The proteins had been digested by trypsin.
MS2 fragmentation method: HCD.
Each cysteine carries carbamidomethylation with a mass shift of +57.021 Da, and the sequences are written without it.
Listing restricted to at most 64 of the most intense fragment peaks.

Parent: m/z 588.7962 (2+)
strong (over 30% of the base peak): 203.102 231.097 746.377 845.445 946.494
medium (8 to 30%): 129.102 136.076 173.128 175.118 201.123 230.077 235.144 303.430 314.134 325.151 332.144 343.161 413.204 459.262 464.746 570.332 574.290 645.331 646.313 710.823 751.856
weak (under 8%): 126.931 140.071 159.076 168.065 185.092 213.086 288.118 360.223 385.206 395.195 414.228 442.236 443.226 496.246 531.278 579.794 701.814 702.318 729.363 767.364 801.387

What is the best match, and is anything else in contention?
TETVTADNGIR (very high, 99%)

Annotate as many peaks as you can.
| m/z | ion |
|---|---|
| 173.128 | TV-CO internal |
| 175.118 | y1 |
| 201.123 | TV internal |
| 203.102 | a2 |
| 213.086 | b2-H2O |
| 230.077 | DN internal |
| 231.097 | b2 |
| 288.118 | TAD internal |
| 314.134 | b3-H2O |
| 332.144 | b3 |
| 413.204 | b4-H2O |
| 442.236 | y4-NH3 |
| 459.262 | y4 |
| 464.746 | y9-H2O++ |
| 574.290 | y5 |
| 579.794 | precursor-H2O++ |
| 645.331 | y6 |
| 746.377 | y7 |
| 845.445 | y8 |
| 946.494 | y9 |

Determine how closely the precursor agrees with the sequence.
Calc. m/z 588.7964, error -0.3 ppm.